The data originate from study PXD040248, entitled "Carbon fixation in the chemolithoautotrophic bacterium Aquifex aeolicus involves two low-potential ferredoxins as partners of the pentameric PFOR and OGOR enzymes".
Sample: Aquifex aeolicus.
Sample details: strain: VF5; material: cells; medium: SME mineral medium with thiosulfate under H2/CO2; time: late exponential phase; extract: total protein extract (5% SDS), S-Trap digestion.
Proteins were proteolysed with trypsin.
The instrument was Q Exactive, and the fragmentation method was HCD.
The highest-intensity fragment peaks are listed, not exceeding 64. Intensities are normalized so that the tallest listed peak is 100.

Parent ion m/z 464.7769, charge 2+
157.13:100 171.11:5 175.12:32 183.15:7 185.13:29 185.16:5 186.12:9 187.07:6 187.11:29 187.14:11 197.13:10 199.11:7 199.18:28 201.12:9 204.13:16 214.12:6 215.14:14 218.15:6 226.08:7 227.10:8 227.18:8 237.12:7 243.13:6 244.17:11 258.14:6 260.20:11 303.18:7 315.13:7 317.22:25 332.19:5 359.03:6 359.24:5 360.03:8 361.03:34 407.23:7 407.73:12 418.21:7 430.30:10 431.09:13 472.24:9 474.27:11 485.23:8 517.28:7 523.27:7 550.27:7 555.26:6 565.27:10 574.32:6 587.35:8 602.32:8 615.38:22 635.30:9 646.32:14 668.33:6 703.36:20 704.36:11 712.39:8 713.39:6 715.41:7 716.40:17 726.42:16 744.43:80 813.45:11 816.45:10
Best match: AIENAIGIK - 98%
Chemical formula: C41H73N11O13
Theoretical neutral mass: 927.5389 Da
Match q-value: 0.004
Protein: Hydrogenase large subunit (mbhL3, O66988)
Taxon: Aquifex aeolicus
Observed mass: 927.539 Da
Order not shown by the fragments: A1-I2, N4-A5, I8-K9
Peaks accounted for: a2 157.13 | b2 185.13 | y2 260.20 | int. ENA 315.13 | y3 317.22 | y4 430.30 | y6 615.38 | y7-H2O 726.42 | y7 744.43